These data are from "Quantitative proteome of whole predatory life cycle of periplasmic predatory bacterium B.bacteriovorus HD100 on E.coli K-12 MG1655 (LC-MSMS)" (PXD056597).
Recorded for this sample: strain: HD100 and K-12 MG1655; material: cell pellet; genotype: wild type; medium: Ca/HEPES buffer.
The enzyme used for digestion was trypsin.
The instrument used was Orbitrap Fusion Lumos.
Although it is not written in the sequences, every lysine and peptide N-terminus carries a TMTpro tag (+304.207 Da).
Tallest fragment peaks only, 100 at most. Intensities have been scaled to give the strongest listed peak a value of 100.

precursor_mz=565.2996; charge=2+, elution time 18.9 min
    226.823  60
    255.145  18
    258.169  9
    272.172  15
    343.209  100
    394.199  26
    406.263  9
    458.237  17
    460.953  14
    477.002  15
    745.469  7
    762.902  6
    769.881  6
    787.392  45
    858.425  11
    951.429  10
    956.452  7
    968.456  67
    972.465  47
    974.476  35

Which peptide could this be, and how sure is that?
1. THEDAPR (confidence 0.95)

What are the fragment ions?
343.209 = y3, 787.392 = b4, 394.199 = b4 2+, 255.145 = y2-NH3, 458.237 = y4, 272.172 = y2, 858.425 = b5, 406.263 = b1

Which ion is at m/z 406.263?
m/z 406.263 = b1; the first residue (T), charge 1+.

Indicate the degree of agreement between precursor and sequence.
Theory gives m/z 565.2997; the error is then -0.2 ppm.

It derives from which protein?
Urocanate hydratase (hutU, Q6MJM2), residues 91 to 97.

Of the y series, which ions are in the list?
y2, y3 and y4.